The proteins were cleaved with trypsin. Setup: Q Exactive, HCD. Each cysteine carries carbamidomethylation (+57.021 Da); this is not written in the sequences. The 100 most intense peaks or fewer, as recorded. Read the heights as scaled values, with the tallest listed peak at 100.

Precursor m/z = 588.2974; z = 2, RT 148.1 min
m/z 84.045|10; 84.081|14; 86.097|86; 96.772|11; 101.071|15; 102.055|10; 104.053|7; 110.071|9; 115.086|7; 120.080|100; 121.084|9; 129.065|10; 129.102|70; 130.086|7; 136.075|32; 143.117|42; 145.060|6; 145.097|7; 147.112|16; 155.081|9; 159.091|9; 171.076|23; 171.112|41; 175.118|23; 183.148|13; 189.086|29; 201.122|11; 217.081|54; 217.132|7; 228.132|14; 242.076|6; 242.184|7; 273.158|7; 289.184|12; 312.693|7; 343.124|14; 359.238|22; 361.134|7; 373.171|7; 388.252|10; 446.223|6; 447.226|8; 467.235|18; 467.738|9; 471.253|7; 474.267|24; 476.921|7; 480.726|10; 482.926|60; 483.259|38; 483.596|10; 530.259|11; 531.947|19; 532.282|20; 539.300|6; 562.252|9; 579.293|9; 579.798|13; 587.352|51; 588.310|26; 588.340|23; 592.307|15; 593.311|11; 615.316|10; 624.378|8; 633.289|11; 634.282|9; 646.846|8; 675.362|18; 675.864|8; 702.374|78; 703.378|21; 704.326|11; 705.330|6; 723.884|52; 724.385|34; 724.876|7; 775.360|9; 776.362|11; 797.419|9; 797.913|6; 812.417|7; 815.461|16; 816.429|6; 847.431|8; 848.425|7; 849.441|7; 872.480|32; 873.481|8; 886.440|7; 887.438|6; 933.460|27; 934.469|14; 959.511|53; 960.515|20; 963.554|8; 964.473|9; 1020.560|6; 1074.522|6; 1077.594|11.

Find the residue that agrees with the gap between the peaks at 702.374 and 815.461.
Peak-to-peak difference 113.087; matches leucine or isoleucine (L/I), residue mass 113.084.

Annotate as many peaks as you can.
86.097 L/I immonium, 175.118 y(1), 189.086 a(2), 217.081 b(2), 343.124 b(4)-H2O, 359.238 y(3), 361.134 b(4), 373.171 int. DSGL, 471.253 y(9)-H2O²⁺, 474.267 y(4), 579.293 precursor-H2O²⁺, 702.374 y(6), 703.378 y(6) iso1, 815.461 y(7), 872.480 y(8), 873.481 y(8) iso1, 959.511 y(9), 960.515 y(9) iso1

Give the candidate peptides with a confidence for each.
TDSGLDIDALR (confidence 0.99)

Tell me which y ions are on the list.
y1, y3, y4, y6, y7, y8 and y9.

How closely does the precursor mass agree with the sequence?
Computed m/z 588.2988, giving -2.3 ppm error.

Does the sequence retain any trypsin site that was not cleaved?
There are none.